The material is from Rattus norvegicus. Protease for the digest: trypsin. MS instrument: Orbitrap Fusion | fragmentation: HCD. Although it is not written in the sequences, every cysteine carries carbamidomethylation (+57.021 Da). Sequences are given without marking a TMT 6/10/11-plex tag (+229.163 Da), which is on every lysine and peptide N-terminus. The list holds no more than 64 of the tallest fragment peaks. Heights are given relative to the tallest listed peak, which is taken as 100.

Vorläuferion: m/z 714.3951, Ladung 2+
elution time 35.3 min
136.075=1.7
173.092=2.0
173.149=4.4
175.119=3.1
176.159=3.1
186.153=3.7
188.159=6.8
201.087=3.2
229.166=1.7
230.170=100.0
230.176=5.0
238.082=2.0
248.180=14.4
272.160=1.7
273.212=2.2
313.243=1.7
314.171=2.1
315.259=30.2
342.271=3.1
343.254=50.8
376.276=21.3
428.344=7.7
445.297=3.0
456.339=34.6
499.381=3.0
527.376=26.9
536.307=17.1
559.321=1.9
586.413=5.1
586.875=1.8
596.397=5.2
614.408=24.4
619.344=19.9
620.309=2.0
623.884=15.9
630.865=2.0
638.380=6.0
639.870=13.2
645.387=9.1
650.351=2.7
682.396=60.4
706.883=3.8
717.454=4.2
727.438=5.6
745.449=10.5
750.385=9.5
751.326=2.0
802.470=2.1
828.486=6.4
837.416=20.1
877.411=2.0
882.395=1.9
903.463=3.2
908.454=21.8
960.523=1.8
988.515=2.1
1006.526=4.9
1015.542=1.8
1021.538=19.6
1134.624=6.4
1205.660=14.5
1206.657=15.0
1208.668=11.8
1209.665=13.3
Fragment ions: y1 +K = 376.276; y2 +C = 536.307; b1 +L = 343.254; b2 +L = 456.339; b3 +A = 527.376; b4 +S = 614.408; b5 +M = 745.449; y3-CH4SO = 619.344; y4-CH4SO = 750.385; y5-CH4SO = 837.416; y6-CH4SO = 908.454; y7-CH4SO = 1021.538; b4-H2O = 596.397; b5-H2O = 727.438; b6-CH4SO = 828.486; b7-CH4SO = 988.515; a1 = 315.259; a2 = 428.344; a3 = 499.381; a4 = 586.413; a5 = 717.454; p-CH4SO 2+ = 682.396; internal LAS = 272.160; tag ion = 230.170
Putative IDs: {"LLASMM[+15.9949]CK": "99%"}
Mods: oxidation on M6
Chemical formula: C55[13C]8H112N12[15N]2O16S3
Calculated mass: 1426.7752 Da
Intensity explained: 72%
Source protein: Phosphoribosyl pyrophosphate synthase-associated protein 2 (Prpsap2, O08618)
Position in protein: 129-136
Taxon: Rattus norvegicus
Stretches of unproven order: none